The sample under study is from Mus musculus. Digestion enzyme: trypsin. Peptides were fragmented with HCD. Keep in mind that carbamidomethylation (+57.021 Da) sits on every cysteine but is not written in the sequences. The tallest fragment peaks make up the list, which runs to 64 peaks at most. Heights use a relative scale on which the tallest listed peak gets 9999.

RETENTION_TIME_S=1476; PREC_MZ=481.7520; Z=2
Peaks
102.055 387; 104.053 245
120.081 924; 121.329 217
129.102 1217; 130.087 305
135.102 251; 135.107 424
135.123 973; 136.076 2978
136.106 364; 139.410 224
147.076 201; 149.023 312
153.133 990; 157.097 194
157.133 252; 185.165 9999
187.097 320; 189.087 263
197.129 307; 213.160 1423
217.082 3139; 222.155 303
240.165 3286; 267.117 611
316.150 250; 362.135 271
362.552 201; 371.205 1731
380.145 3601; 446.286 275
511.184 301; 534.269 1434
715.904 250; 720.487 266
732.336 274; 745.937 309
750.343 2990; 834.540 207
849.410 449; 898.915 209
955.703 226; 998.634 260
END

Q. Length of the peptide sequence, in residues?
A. 8 residues.

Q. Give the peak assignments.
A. 185.17 (a2); 380.15 (int(SEY)); 240.17 (y2); 217.08 (int(SE)); 750.34 (y6); 136.08 (imm. Y); 371.21 (y3); 534.27 (y4); 213.16 (b2); 153.13 (y1); 135.12 (y1-18); 849.41 (y7); 102.06 (imm. E); 136.11 (y1-17); 222.16 (y2-18); 511.18 (int(SEYM)); 732.34 (y6-18); 362.14 (int(SEY-18)); 189.09 (int(SE-28)); 316.15 (int(VSE)); 104.05 (imm. M)

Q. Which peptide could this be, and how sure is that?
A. {"LVSEYMSK(+6.02)": "secure"}

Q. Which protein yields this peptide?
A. Alcohol dehydrogenase class-3 (Adh5, P28474), residues 331 to 338.

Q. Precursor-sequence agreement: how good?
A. The m/z calculates to 481.7516, so the error is +0.9 ppm.